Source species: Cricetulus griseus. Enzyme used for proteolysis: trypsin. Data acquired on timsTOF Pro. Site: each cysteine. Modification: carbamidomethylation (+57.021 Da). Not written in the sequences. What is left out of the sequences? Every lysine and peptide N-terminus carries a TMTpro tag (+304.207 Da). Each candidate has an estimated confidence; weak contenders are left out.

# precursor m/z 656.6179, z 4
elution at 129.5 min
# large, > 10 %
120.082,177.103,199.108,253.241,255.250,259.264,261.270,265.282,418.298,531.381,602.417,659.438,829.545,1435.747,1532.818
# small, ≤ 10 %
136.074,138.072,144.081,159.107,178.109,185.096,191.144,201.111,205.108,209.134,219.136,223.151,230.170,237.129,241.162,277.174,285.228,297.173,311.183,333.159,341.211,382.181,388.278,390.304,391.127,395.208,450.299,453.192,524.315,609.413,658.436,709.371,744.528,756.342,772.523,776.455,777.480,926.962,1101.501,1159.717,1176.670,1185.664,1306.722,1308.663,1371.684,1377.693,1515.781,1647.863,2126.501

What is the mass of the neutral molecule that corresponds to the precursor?
From (m/z − 1.00728) × 4 we get 2622.442 Da.

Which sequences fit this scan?
ILAGLGFDPEMQNRPTQK - 99%

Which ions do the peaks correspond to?
y4 777.480
y6++ 524.315
y8 1306.722
y9 1435.747
y10 1532.818
b1 418.298
b2 531.381
b3 602.417
b4 659.438
b5 772.523
b6 829.545
y9-H2O++ 709.371
y10-NH3 1515.781
a1 390.304
a5 744.528
internal PEMQNR 756.342
F immonium 120.082

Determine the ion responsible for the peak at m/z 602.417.
The ion observed at m/z 602.417 is b3. It represents the first 3 residues (ILA), charge 1+.

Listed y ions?
y4, y6, y8, y9 and y10.

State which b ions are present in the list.
b1, b2, b3, b4, b5 and b6.

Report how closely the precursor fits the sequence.
Compared with the calculated m/z (656.6185), the error amounts to -0.9 ppm.